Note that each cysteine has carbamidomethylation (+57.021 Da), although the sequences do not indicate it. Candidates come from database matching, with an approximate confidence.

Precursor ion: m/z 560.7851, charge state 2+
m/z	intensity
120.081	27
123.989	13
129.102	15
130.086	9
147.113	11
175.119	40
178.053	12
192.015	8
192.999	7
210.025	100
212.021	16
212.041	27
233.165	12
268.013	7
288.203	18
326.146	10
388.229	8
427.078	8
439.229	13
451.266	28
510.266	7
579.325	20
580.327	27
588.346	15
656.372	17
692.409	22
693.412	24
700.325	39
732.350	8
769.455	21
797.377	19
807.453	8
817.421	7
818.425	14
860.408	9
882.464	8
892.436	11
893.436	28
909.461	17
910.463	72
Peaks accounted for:
mz,ion
175.12,y1 +R
732.35,y6
860.41,y7 +Q
700.33,b6-H2O
233.17,a2
120.08,immonium F
Best hit: FLQEEAIDR
Reliability: 65%
Runners-up: other (35%)

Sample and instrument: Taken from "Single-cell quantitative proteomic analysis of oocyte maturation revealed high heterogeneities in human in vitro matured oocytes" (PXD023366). The sample was obtained from Homo sapiens. Sample conditions: material: oocyte (single cell); time: metaphase II; treatment: in vitro maturation. Protease used: trypsin. The fragmentation method was HCD, and the measurements were made on Q Exactive HF.